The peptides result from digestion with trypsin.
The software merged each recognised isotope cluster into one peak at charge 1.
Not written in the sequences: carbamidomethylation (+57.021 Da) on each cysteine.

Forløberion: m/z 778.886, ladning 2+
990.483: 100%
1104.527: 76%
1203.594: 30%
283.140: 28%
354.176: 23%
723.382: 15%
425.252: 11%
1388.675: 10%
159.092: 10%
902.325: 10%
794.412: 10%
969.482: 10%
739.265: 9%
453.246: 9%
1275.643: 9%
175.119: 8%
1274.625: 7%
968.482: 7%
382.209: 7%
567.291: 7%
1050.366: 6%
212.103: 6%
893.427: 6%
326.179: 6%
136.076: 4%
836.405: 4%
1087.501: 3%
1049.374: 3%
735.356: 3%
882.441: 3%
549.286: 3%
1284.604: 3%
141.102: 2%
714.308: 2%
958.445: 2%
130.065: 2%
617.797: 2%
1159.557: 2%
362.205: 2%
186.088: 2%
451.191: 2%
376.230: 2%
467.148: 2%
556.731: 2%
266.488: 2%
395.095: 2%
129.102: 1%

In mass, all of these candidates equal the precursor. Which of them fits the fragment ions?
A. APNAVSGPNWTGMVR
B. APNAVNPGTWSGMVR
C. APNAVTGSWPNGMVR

Select B (APNAVNPGTWSGMVR).

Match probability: 0.99
Peaks accounted for:
990.483 y9
1104.527 y10
1203.594 y11
283.140 b3
354.176 b4
425.252 a5
1388.675 y13
159.092 immonium W
453.246 b5
175.119 y1
1274.625 y12
382.209 internal PNAV
567.291 b6
212.103 internal PN
893.427 y8
836.405 y7
1087.501 y10-NH3
735.356 y6
549.286 y5
141.102 a2
186.088 internal NA